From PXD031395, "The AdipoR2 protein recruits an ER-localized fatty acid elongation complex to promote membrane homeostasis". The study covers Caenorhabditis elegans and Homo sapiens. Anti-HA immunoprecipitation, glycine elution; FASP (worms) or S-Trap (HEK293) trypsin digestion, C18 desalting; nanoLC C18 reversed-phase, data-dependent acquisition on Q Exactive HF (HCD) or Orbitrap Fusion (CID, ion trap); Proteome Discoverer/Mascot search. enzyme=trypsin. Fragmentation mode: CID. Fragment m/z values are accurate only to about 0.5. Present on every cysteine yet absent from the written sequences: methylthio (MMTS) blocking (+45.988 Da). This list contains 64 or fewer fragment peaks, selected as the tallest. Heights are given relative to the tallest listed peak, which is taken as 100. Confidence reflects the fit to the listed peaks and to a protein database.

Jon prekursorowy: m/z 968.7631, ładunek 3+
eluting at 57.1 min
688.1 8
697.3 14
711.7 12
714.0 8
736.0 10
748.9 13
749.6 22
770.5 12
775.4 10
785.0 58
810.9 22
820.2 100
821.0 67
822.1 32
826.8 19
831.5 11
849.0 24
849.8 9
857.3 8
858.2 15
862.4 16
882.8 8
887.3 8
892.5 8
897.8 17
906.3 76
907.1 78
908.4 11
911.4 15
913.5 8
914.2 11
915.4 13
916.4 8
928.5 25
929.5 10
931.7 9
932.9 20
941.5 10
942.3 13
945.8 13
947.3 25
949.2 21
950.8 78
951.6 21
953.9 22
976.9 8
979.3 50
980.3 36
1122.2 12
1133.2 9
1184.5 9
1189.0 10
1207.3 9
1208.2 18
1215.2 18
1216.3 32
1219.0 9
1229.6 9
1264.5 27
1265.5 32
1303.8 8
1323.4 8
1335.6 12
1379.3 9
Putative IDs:
1. VCVFGDQHHLDEAAAGDIPSM[Oxidation]SADDLK at M+1: moderate, 75%
2. VCVFGDQHHLDEAAAGDIP[Oxidation]SMSADDLK at M+1: very weak, 10%
Positional isomers that this scan does not fully resolve.
Fragment ions under the best match:
688.1 8 unassigned
697.3 14 unassigned
711.7 12 unassigned
714.0 8 b_12++
736.0 10 unassigned
748.9 13 unassigned
749.6 22 unassigned
770.5 12 unassigned
775.4 10 unassigned
785.0 58 b_14++
810.9 22 unassigned
820.2 100 b_15++
821.0 67 unassigned
822.1 32 unassigned
826.8 19 unassigned
831.5 11 unassigned
849.0 24 b_16++
849.8 9 unassigned
857.3 8 unassigned
858.2 15 unassigned
862.4 16 unassigned
882.8 8 unassigned
887.3 8 unassigned
892.5 8 unassigned
897.8 17 unassigned
906.3 76 b_17++
907.1 78 unassigned
908.4 11 unassigned
911.4 15 unassigned
913.5 8 unassigned
914.2 11 unassigned
915.4 13 unassigned
916.4 8 unassigned
928.5 25 unassigned
929.5 10 unassigned
931.7 9 unassigned
932.9 20 unassigned
941.5 10 unassigned
942.3 13 unassigned
945.8 13 unassigned
947.3 25 unassigned
949.2 21 unassigned
950.8 78 unassigned
951.6 21 unassigned
953.9 22 unassigned
976.9 8 unassigned
979.3 50 y_9
980.3 36 y_9 M+1
1122.2 12 unassigned
1133.2 9 unassigned
1184.5 9 unassigned
1189.0 10 unassigned
1207.3 9 y_11 or b_23++
1208.2 18 unassigned
1215.2 18 unassigned
1216.3 32 unassigned
1219.0 9 unassigned
1229.6 9 unassigned
1264.5 27 y_12
1265.5 32 b_24++
1303.8 8 unassigned
1323.4 8 unassigned
1335.6 12 y_13
1379.3 9 b_26++